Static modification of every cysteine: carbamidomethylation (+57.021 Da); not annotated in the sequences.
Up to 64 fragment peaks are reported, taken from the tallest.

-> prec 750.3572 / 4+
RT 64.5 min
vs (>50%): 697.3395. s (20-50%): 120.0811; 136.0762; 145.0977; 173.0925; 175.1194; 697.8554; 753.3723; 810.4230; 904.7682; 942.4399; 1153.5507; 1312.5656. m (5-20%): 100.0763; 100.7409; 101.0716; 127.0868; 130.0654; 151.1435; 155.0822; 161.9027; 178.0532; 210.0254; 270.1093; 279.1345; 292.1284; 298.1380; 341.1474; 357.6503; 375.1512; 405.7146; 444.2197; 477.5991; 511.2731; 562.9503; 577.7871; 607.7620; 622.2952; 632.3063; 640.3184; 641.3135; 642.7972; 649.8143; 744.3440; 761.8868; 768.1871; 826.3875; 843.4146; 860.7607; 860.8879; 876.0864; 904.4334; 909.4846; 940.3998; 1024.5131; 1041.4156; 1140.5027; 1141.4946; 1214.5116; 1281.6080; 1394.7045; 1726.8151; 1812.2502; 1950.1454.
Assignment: ATDSFSGRFEDVYQLQEDVLGEGAHAR picked at isotope +1
Match probability: 90%
Mods: none
Explained intensity: 64%
From protein: MAP kinase-interacting serine/threonine-protein kinase 2 (MKNK2, Q9HBH9)
Protein's organism: Homo sapiens
Order not shown by the fragments: A1-T2, D3-S4, F5-V12, G23-A26
Peak assignments: y1 at 175.1194, y5 at 511.2731, y6 at 640.3184, y7 at 697.3395, y8 at 810.4230, y8(2+) at 405.7146, y9 at 909.4846, y10 at 1024.5131, y11 at 1153.5507, y12 at 1281.6080, y12(2+) at 641.3135, y13 at 1394.7045, y13(2+) at 697.8554, y14(2+) at 761.8868, y15(2+) at 843.4146, y25(3+) at 942.4399, b2 at 173.0925, b4 at 375.1512, b12 at 1312.5656, y12-18(2+) at 632.3063, y14-17(2+) at 753.3723, b2-18 at 155.0822, b3-18 at 270.1093, a2 at 145.0977, int YQ at 292.1284, Q immonium at 101.0716, F immonium at 120.0811, Y immonium at 136.0762

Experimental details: The origin of the sample is Homo sapiens. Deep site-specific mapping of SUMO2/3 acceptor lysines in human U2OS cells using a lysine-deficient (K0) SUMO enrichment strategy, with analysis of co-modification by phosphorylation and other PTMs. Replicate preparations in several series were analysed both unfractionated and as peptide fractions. The protease here was trypsin. Fragment ions were generated by HCD.